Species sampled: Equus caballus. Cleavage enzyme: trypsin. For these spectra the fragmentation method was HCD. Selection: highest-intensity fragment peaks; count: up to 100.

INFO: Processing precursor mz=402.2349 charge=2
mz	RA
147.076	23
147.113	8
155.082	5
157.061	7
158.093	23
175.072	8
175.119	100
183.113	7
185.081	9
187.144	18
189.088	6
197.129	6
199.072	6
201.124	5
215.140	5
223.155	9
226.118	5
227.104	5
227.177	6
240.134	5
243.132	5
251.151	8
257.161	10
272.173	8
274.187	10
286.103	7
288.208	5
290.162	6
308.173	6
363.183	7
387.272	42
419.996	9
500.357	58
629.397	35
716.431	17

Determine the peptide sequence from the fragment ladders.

In neutral form, the 2+ precursor at m/z 402.2349 has a mass of 802.455 Da.

y ions in order from the C-terminus, measured from water plus a proton (19.018):
y1 175.119: +156.101 = R
y2 274.187: +99.068 = V
y3 387.272: +113.085 = L/I
y4 500.357: +113.085 = L/I
y5 629.397: +129.040 = E
y6 716.431: +87.034 = S
Delta (MH+ - last y): 87.03 = S

SSELLVR matches; calculated mass 802.455 Da. Telling L from I takes more than these masses.

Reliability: 0.99
Assigned peaks:
147.076 a2
157.061 b2-H2O
158.093 y1-NH3
175.072 b2
175.119 y1
215.140 internal EL-CO
227.177 internal LL
243.132 internal EL
257.161 y2-NH3
274.187 y2
286.103 b3-H2O
387.272 y3
500.357 y4
629.397 y5
716.431 y6